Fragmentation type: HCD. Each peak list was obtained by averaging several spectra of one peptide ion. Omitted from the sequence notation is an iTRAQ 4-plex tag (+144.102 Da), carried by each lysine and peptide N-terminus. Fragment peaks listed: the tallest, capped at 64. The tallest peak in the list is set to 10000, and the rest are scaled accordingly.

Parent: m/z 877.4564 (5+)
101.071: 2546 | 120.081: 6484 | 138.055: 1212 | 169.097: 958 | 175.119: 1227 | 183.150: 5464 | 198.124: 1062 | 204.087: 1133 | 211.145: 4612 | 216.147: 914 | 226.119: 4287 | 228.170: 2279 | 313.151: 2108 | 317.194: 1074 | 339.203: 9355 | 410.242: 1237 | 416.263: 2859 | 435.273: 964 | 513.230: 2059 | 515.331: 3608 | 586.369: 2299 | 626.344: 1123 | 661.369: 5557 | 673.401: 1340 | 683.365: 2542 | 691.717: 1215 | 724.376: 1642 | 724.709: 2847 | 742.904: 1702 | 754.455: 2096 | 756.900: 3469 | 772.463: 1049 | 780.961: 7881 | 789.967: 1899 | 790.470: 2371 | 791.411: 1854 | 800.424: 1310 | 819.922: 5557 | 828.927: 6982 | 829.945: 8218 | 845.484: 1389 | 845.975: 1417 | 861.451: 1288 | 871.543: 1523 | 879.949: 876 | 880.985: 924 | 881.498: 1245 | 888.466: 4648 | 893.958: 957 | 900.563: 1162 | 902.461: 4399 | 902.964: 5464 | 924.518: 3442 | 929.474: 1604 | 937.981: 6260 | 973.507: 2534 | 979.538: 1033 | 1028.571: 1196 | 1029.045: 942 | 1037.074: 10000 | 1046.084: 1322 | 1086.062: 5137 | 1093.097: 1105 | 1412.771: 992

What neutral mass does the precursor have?
The value is 4382.246 Da, the product of (m/z − 1.00728) and 5.

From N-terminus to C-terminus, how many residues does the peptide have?
37 residues in total.

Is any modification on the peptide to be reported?
Yes, it bears phosphorylation on T32.

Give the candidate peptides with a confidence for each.
ATVVASVVHQDNFSGFAPLQPQSAEPPPRPKT(ph)PEIFR
Confidence: 98%

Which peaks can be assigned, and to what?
{"101.07": "immonium Q", "120.08": "immonium F", "169.10": "internal AP", "175.12": "y1", "183.15": "internal PL-CO", "198.12": "internal QP-CO", "211.15": "internal PL", "216.15": "b1", "226.12": "internal QP", "313.15": "internal PQS", "317.19": "b2", "339.20": "internal PLQ", "410.24": "internal APLQ", "416.26": "b3", "435.27": "y3", "513.23": "internal PQSAE", "515.33": "b4", "586.37": "b5", "626.34": "b11^2+", "661.37": "y5", "673.40": "b6", "683.37": "b12^2+", "724.38": "y17^3+", "724.71": "y17^3+ 13C", "754.46": "b7-H2O", "756.90": "b13^2+", "772.46": "b7", "780.96": "y12-H3PO4^2+", "791.41": "b14-H2O^2+", "800.42": "b14^2+", "819.92": "b15-H2O^2+", "828.93": "b15^2+", "829.95": "y12^2+", "845.48": "y13-H3PO4^2+", "845.98": "y13-H3PO4^2+ 13C", "871.54": "b8", "902.46": "b16^2+", "902.96": "b16^2+ 13C", "924.52": "y15-H3PO4^2+", "929.47": "b17-NH3^2+", "937.98": "b17^2+", "973.51": "y15^2+", "1037.07": "y17-H3PO4^2+", "1086.06": "y17^2+"}

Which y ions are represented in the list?
y1, y3, y5, y12, y15 and y17.